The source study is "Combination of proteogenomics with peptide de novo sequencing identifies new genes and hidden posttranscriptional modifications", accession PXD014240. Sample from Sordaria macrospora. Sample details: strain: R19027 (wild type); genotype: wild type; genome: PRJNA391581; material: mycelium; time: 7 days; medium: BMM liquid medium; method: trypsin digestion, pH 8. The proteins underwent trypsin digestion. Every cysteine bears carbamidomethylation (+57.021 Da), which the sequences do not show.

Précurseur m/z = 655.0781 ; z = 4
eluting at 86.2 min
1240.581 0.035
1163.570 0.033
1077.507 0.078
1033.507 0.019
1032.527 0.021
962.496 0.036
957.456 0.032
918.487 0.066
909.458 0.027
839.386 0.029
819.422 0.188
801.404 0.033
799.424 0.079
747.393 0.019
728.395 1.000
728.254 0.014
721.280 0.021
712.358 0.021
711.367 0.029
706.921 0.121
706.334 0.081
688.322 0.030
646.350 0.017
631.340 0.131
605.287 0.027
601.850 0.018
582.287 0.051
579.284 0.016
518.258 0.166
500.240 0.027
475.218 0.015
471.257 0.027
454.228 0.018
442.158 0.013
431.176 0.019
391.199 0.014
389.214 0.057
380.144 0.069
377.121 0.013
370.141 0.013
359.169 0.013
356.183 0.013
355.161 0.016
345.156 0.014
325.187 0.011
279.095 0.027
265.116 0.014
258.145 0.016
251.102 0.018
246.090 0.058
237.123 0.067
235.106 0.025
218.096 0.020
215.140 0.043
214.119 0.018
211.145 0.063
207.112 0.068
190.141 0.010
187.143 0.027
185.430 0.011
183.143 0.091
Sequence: FKDVDTLVNMLTYDYAPIENQK
Match probability: 99%
Other possibilities: -
Elemental formula: C118H181N27O38S | Explained intensity: 83% | Backbone bonds with an ion: 15 of 21 | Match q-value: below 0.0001 | Measured neutral mass: 2616.283 Da | Order not fixed by the main ion series: F1-D3, V4-D5, L11-T12, N20-K22
Identified fragments: {"187.14": "int(TL-CO)", "207.11": "int(YA-CO)", "211.15": "int(PI)", "214.12": "int(VN)", "215.14": "int(TL)", "218.10": "int(NM-CO)", "235.11": "int(YA)", "237.12": "b4-NH3^2", "246.09": "int(NM)", "251.10": "int(YD-CO)", "258.15": "y2-NH3", "265.12": "int(TY)", "279.10": "int(YD)", "345.16": "b6-NH3^2", "356.18": "y6-NH3^2", "380.14": "int(TYD)", "389.21": "y3", "391.20": "b3", "431.18": "int(DVDT)", "442.16": "int(YDY)", "454.23": "int(PIEN)", "500.24": "y4-H2O", "518.26": "y4", "582.29": "b10^2", "605.29": "b5", "631.34": "y5", "688.32": "b6-H2O", "706.33": "b6", "711.37": "y6-NH3", "728.40": "y6", "799.42": "y7", "801.40": "b7-H2O", "819.42": "b7", "918.49": "b8", "962.50": "y8", "1032.53": "b9", "1077.51": "y9", "1163.57": "b10", "1240.58": "y10"}